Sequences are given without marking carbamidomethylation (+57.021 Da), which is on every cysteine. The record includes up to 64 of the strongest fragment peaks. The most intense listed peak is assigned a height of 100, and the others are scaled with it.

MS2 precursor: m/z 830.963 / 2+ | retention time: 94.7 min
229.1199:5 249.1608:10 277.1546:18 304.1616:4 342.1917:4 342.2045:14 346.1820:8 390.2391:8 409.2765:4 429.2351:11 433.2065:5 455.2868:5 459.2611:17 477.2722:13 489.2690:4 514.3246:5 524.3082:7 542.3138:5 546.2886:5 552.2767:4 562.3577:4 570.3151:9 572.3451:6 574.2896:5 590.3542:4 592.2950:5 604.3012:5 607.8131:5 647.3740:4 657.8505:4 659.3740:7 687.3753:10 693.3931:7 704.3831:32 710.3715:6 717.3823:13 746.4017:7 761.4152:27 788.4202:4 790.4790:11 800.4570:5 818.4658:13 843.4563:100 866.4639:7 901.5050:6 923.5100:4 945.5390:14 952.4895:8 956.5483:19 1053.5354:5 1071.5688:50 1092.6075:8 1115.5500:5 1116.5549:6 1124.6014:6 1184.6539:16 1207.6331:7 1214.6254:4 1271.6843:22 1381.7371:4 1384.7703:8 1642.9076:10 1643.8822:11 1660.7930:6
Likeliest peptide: LYLSLDLPSLLEER - confident
Modified residues: none
Intensity explained: 57%
Bonds covered: 11 of 13
Precursor neutral mass: 1659.911 Da
Order taken from the database: L1-Y2, E13-R14
Fragment matches: internal-LD = 229.1199, a2 = 249.1608, b2 = 277.1546, y2 = 304.1616, internal-LDL = 342.2045, b3 = 390.2391, internal-LSLD = 429.2351, y3 = 433.2065, b4-H2O = 459.2611, b4 = 477.2722, y4 = 546.2886, a5 = 562.3577, b5-H2O = 572.3451, b5 = 590.3542, y5 = 659.3740, b6-H2O = 687.3753, y6 = 746.4017, b7-H2O = 800.4570, b7 = 818.4658, y7 = 843.4563, y8 = 956.5483, y9 = 1071.5688, y10 = 1184.6539, y11 = 1271.6843, y12 = 1384.7703

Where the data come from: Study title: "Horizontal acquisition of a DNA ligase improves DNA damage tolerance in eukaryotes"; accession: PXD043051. Species sampled: Adineta vaga. Experimental condition: material: whole animal soluble protein extract. The peptides come from proteins digested with trypsin. Acquisition instrument: timsTOF Pro.